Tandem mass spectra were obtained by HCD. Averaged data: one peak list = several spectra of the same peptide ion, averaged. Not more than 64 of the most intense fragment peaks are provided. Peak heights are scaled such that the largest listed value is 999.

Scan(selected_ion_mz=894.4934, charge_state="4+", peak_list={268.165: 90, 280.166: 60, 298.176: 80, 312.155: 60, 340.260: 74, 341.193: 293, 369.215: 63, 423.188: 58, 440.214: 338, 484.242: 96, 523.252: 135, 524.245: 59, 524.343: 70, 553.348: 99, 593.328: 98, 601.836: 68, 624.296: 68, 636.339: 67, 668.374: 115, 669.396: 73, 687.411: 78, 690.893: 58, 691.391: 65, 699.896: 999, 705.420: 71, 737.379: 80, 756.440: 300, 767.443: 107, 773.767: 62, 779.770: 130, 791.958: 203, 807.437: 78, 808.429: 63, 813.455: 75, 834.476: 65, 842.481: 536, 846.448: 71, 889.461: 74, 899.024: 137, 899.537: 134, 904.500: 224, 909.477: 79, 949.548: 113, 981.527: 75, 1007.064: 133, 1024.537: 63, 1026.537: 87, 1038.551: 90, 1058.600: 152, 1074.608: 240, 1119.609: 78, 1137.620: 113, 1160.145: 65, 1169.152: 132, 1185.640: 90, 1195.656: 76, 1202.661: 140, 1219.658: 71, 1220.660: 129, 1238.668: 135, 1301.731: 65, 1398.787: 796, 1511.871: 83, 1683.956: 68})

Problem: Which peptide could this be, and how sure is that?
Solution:
1. LLLTTYFEGVTPNLDTITALPVQGLHVDLVHGK, 0.99

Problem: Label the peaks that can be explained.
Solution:
ion	m/z
y3	341.193
y5	553.348
y6	668.374
y7	767.443
y8	904.500
y10	1074.608
y11	1202.661
y11^2	601.836
y12	1301.731
y13	1398.787
y13^2	699.896
y14	1511.871
y14^2	756.440
y15^2	791.958
y16	1683.956
y16^2	842.481
y17^2	899.024
y18^2	949.548
y19^2	1007.064
y22^2	1169.152
y22^3	779.770
y23^3	813.455
b3	340.260
b6	705.420
b8	981.527
b9	1038.551
b10	1137.620
b11	1238.668
y11-17	1185.640
y11-17^2	593.328
y13-18^2	690.893
y13-17^2	691.391
y22-18^2	1160.145
b5-18	524.343
b6-18	687.411
b7-18	834.476
b10-18	1119.609
b11-18	1220.660
internal-VTP-18	280.166
internal-VTP	298.176
internal-PNLD	440.214
y17^2 13C	899.537

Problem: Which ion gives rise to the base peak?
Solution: That's y13^2 at m/z 699.896, in other words the last 13 residues (PVQGLHVDLVHGK), charge 2+.